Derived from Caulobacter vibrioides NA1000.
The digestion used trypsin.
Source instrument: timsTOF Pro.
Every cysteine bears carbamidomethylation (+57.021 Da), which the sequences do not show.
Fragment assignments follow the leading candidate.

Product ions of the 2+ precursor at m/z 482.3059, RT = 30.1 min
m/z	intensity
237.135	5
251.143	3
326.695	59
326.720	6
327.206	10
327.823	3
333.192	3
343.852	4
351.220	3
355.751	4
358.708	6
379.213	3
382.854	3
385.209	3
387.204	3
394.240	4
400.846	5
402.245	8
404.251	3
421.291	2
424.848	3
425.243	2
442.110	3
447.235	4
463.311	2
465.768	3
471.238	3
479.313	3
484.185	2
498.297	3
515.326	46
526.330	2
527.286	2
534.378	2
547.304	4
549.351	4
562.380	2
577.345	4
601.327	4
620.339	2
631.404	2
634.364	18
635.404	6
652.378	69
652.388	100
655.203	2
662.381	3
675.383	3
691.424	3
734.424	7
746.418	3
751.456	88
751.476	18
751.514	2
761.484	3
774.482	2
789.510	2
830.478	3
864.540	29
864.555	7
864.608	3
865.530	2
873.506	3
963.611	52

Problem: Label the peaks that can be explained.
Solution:
402.245,y3 +NLR
515.326,y4 +L
652.388,y5 +H
326.695,y5 2+
751.456,y6 +V
864.540,y7 +L
562.380,b5
789.510,b7 +NL
498.297,y4-NH3
734.424,y6-NH3
534.378,a5
963.611,parent
237.135,int VH

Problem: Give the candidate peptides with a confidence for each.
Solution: VLVHLNLR [0.99]

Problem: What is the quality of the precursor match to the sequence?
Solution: Since the calculated m/z is 482.3085, the error works out to -5.5 ppm.

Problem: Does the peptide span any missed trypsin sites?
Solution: Zero missed sites.

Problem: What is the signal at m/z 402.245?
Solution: The annotation at m/z 402.245 is y3, which stands for the last 3 residues (NLR), charge 1+.